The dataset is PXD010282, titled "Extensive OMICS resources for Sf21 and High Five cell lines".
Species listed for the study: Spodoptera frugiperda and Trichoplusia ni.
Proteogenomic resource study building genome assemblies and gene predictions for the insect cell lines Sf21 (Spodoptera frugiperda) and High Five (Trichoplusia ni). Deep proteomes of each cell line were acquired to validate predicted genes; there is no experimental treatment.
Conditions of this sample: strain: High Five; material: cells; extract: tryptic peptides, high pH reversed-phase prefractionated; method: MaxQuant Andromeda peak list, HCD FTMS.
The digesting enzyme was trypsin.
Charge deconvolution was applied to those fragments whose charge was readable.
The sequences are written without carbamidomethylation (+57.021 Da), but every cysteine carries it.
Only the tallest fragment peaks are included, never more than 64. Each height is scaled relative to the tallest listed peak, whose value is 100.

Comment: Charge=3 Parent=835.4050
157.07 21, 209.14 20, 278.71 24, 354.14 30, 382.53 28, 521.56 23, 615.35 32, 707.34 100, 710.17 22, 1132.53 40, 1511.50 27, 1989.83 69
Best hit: ESHVNVNVTPTGHDLSSDTPEIR - 60%
Observed mass: 2503.193 Da
Fragment assignments:
354.14  b3+
615.35  y5+
1132.53  y10+